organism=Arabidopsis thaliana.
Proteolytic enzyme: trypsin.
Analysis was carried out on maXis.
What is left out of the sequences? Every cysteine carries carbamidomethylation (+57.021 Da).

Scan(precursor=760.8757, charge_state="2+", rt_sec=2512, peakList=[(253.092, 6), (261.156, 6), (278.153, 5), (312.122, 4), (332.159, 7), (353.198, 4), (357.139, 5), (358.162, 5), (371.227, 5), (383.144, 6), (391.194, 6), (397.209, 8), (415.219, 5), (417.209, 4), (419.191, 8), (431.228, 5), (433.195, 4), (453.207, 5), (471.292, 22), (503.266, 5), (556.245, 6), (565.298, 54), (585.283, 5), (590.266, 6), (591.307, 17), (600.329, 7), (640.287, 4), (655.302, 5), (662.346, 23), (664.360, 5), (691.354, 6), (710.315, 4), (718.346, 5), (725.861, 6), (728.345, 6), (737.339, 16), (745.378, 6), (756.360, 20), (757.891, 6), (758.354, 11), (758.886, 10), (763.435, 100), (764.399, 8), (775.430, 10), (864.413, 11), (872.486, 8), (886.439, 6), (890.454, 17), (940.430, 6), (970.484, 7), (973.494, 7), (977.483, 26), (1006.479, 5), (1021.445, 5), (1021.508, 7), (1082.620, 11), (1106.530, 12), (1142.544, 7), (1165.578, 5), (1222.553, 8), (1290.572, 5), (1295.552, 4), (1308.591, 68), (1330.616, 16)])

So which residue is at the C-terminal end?
The residue is arginine (R).

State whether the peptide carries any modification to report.
The answer is no.

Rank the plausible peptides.
LVSDESDLASLSER, 99%

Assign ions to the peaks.
| m/z | ion |
|---|---|
| 391.19 | y3 |
| 397.21 | b4-H2O |
| 415.22 | b4 |
| 591.31 | y5 |
| 662.35 | y6 |
| 775.43 | y7 |
| 890.45 | y8 |
| 977.48 | y9 |
| 1106.53 | y10 |
| 1290.57 | y12-H2O |
| 1308.59 | y12 |

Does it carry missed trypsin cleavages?
None were missed.